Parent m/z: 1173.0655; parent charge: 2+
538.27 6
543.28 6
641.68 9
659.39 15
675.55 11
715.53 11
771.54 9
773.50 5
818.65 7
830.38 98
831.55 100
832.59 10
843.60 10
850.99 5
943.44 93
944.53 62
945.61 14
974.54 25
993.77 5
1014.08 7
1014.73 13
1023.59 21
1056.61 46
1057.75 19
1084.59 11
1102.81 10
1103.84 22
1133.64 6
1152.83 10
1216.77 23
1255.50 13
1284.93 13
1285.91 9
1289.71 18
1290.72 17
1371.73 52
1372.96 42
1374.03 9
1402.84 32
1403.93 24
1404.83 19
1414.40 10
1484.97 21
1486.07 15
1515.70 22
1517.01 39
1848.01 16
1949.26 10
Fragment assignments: {"y5": 659.39, "y6 +N": 773.50, "y7 +G": 830.38, "y8 +I": 943.44, "y9 +I": 1056.61, "y11 +DL": 1284.93, "y12 +S": 1371.73, "y13 +I": 1484.97, "b8": 974.54, "b11 +SDL": 1289.71, "b12 +I": 1402.84, "b13 +I": 1515.70, "y18-18^2": 1014.08, "b7-18": 843.60, "y8 isotope": 944.53, "y9 isotope": 1057.75, "y11 isotope": 1285.91, "b11 isotope": 1290.72, "b12 isotope": 1403.93, "y13 isotope": 1486.07}
Ranking:
1. YHPTTC(cam)TISDLIIGNSYSFR (0.90)
PTMs: carbamidomethylation on C6; Precursor error: +0.3 ppm; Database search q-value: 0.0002; Precursor neutral mass: 2344.116 Da

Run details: The six runs appear to be processed protein search outputs from a series of related acquisitions on one instrument. The digesting enzyme was trypsin. Fragment tolerance: 0.5 m/z.